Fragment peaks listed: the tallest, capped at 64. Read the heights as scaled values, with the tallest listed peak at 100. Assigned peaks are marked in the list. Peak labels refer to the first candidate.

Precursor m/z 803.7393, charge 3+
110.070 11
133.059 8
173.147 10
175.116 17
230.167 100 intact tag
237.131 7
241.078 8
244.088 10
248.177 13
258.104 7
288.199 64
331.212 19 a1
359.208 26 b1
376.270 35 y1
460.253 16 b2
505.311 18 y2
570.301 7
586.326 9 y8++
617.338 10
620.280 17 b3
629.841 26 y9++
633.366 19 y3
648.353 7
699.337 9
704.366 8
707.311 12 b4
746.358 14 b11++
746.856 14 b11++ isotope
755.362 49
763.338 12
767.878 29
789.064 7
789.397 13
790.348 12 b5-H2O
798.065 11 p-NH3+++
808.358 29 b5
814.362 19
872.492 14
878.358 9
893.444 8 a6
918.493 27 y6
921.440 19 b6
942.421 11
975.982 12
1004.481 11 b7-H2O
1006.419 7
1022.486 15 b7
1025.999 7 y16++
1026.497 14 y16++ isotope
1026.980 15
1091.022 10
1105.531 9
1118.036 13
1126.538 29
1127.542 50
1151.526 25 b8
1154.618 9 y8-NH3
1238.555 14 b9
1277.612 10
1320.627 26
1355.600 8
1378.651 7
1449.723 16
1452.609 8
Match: [TMT6plex]-ETC[Carbamidomethyl]STLTESPRN[Deamidated]GLQEK[TMT6plex]
Match probability: 90%
Runners-up: none
Chemical formula: C94[13C]8H171N25[15N]2O37S
Calculated monoisotopic mass: 2408.2259 Da
Mass error: -12.4 ppm
Intensity explained: 48%
Backbone bonds with an ion: 13 of 16
Protein: Enhancer of mRNA-decapping protein 4 (Edc4, Q3UJB9)
Residues: 841-857
Species: Mus musculus
Precursor neutral mass: 2408.196 Da

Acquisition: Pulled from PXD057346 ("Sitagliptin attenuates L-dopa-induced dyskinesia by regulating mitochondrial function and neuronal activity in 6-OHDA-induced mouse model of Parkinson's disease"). The biological material was derived from Mus musculus. Recorded for this sample: run type: fraction series; material: striatum; mixed conditions: vehicle + L-dopa and sitagliptin + L-dopa; fraction: fraction 01. Cleavage enzyme: trypsin. Setup: Orbitrap Exploris 240, HCD.